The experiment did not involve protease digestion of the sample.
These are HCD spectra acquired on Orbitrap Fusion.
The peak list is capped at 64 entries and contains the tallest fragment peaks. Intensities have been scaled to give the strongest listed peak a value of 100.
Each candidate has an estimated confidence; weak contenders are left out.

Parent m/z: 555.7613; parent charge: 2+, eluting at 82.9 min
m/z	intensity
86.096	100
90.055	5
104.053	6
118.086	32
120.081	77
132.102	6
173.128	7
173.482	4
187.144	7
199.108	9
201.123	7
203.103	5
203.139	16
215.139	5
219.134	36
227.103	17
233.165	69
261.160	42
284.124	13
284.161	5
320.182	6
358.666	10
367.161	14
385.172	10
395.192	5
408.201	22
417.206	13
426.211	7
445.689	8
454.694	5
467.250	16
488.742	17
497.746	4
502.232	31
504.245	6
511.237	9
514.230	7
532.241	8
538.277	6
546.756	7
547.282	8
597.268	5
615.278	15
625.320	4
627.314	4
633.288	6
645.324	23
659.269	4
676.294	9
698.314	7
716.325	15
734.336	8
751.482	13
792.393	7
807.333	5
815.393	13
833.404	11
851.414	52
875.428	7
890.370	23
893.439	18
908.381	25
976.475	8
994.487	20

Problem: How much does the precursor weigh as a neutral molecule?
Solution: It is 1109.508 Da, since (m/z − 1.00728) × 2 gives that value.

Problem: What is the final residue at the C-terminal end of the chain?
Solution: Alanine, A.

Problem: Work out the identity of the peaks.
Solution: 90.055 is y1 +A | 203.139 is y2 +L | 261.160 is b2 +FL | 676.294 is b6 | 807.333 is b7 +M | 908.381 is b8 +T | 659.269 is b6-NH3 | 890.370 is b8-H2O | 233.165 is a2 | 546.756 is prec-H2O++ | 86.096 is imm. L/I | 104.053 is imm. M | 120.081 is imm. F

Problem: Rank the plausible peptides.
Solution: FLDGNEMTLA
Reliability: secure
Likely interfering peptide: FIPEGTFTTV [z=2] - 118.086 is y1 | 219.134 is y2 | 320.182 is y3 | 467.250 is y4 | 625.320 is y6 | 645.324 is b6 | 792.393 is b7 | 851.414 is y8 | 893.439 is b8 | 994.487 is b9